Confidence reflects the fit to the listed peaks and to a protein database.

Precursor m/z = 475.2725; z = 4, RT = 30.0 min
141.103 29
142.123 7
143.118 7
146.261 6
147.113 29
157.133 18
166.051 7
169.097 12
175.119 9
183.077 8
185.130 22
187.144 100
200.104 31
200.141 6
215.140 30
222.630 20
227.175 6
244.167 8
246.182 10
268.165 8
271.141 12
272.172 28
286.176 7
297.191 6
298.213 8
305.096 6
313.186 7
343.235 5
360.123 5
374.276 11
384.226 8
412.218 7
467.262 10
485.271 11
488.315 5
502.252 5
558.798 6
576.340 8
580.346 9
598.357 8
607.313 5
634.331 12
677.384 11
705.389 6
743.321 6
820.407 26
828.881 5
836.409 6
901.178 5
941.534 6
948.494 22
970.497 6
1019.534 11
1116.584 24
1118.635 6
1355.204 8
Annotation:
- AP-28 internal, 141.103
- y1, 147.113
- LA-28 internal, 157.133
- AP internal, 169.097
- LA internal, 185.130
- a2, 187.144
- AQ internal, 200.104
- AK internal, 200.141
- b2, 215.140
- LL internal, 227.175
- y2, 246.182
- b3-18, 268.165
- AQA internal, 271.141
- b3, 286.176
- PAK internal, 297.191
- ALL internal, 298.213
- LAQ internal, 313.186
- y3, 374.276
- LAQA internal, 384.226
- PAKD internal, 412.218
- b5-18, 467.262
- b5, 485.271
- y10(2+), 558.798
- y5, 576.340
- b6-18, 580.346
- b6, 598.357
- y6, 705.389
- y7, 820.407
- y8, 948.494
- y9, 1019.534
- y10, 1116.584
First choice: TLAQALLAPAKDESDKVK
Confidence: 99%
Not ruled out: none
Elemental formula: C83H144N22O28; Monoisotopic mass: 1897.0520 Da; Precursor error: +4.7 ppm; Protein: 6-phosphogluconolactonase (SMACR_00174, A0A8S8ZIU3); Protein positions: 50-67; Measured neutral mass: 1897.061 Da; Order taken from the database: T1-L2, Q4-A5, L7-A8, S14-D15

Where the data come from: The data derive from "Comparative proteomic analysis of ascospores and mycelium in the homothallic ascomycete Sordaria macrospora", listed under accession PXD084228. This one is from Sordaria macrospora. Sample details: genotype: wild type; medium: SWG medium. The proteins had been digested by trypsin. Spectra were recorded on Q Exactive HF using HCD fragmentation.